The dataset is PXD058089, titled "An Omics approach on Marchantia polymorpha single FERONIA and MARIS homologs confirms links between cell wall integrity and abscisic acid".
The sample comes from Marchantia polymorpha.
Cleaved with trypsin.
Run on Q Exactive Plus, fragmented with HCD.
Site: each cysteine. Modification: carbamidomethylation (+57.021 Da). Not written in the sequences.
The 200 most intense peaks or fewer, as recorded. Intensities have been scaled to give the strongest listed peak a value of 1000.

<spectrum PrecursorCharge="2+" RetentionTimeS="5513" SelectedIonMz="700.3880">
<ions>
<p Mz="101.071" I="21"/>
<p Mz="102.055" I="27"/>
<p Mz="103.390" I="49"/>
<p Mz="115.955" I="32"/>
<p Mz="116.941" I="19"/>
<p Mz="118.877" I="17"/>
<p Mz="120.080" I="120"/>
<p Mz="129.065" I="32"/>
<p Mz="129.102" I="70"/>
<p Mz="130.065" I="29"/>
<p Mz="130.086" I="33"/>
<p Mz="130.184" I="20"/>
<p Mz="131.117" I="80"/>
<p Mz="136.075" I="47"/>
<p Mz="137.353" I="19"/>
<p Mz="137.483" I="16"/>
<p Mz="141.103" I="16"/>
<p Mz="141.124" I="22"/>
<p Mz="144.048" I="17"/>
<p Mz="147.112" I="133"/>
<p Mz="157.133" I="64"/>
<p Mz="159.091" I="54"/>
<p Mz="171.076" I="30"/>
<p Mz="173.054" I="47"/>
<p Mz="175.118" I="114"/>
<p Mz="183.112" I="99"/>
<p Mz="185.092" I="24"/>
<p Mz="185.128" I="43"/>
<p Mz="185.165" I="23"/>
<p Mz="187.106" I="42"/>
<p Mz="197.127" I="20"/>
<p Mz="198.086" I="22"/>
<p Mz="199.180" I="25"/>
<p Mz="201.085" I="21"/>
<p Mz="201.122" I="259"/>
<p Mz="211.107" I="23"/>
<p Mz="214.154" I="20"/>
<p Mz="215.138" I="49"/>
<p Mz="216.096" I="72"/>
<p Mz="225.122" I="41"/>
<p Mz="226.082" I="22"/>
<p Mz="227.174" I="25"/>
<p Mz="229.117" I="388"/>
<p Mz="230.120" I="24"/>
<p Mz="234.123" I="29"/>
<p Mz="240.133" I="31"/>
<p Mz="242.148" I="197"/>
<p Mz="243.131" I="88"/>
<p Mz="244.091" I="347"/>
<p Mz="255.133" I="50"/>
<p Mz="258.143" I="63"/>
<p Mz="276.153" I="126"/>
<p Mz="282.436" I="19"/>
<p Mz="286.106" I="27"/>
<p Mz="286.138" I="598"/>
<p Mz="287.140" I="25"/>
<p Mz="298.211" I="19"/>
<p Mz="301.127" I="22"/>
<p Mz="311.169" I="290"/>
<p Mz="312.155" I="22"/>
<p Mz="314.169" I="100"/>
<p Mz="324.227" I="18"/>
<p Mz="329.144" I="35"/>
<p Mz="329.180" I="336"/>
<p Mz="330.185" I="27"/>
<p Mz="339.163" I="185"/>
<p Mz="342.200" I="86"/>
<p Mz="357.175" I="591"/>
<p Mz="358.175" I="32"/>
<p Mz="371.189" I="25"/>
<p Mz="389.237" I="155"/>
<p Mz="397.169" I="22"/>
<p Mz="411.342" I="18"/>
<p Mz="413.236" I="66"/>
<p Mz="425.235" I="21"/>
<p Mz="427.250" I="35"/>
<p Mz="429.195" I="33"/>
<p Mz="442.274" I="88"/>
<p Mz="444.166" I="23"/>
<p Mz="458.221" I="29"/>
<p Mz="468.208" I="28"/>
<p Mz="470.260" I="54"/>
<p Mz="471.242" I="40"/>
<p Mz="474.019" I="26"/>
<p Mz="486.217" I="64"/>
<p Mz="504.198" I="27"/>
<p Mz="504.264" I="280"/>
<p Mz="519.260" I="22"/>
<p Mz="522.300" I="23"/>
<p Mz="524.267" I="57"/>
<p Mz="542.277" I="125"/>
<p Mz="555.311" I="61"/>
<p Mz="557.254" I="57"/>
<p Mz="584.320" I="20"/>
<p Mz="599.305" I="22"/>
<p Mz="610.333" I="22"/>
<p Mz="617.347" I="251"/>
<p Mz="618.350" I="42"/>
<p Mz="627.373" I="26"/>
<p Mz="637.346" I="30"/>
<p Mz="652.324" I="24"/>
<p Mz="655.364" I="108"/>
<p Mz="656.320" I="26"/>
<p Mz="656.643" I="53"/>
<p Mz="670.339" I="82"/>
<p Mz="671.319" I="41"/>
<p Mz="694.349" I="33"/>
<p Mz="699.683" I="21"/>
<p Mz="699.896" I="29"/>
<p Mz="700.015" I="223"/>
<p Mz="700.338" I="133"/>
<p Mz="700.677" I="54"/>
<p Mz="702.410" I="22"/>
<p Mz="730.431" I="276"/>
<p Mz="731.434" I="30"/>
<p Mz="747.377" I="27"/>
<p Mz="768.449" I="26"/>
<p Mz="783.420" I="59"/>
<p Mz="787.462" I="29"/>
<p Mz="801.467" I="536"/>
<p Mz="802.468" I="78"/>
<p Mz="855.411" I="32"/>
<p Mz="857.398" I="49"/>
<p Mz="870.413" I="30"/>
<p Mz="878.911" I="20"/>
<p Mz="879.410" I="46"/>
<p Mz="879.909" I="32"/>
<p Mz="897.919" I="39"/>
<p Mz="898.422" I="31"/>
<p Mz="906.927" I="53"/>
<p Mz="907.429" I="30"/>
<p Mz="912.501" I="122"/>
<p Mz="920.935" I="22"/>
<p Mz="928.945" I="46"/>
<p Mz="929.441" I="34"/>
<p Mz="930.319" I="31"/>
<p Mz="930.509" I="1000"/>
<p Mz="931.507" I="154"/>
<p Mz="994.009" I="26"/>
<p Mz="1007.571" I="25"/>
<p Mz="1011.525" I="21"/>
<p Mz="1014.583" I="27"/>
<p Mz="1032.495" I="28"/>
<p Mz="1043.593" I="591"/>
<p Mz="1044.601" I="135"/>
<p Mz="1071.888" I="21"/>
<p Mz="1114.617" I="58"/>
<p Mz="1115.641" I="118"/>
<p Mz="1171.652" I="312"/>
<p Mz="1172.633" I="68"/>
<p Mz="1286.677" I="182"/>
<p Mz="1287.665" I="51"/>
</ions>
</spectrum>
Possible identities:
1) LDGAIEALLDIEK (99%)
Mods: none
Monoisotopic mass: 1398.7606 Da
Mass error: +0.6 ppm
Bond coverage: 12 of 12
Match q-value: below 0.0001
Measured neutral mass: 1398.761 Da
Order not fixed by the main ion series: none
What each peak is: y8 = 930.509 | b3 = 286.138 | b4 = 357.175 | y9 = 1043.593 | y7 = 801.467 | b2 = 229.117 | internal DGA = 244.091 | a4 = 329.180 | y11 = 1171.652 | y4 = 504.264 | y6 = 730.431 | a2 = 201.122 | y5 = 617.347 | internal GAI = 242.148 | b4-H2O = 339.163 | y12 = 1286.677 | y3 = 389.237 | y8+i = 931.507 | y9+i = 1044.601 | y1 = 147.112 | y2 = 276.153 | y8-H2O = 912.501 | internal AIE = 314.169 | internal IE = 243.131 | internal LLD = 342.200 | b7 = 670.339 | y7+i = 802.468 | y1-H2O = 129.102 | internal ALLD = 413.236 | internal AI-CO = 157.133 | a3 = 258.143 | b8 = 783.420 | b5 = 470.260 | internal IE-CO = 215.138 | internal DG = 173.054 | internal AI = 185.128 | y5+i = 618.350 | internal IE-H2O = 225.122 | internal LDIE = 471.242 | internal IEAL = 427.250 | y1-NH3 = 130.086 | internal GA = 129.065 | b4+i = 358.175 | y6+i = 731.434 | a4+i = 330.185 | Imm-E = 102.055 | internal LL = 227.174 | internal LL-CO = 199.180 | b3+i = 287.140 | internal GAIE = 371.189 | b2+i = 230.120 | b7-H2O = 652.324 | y9^2 = 522.300 | b2-H2O = 211.107 | b6 = 599.305 | internal EA = 201.085 | internal GA-CO = 101.071 | b10 = 1011.525 | internal ALL = 298.211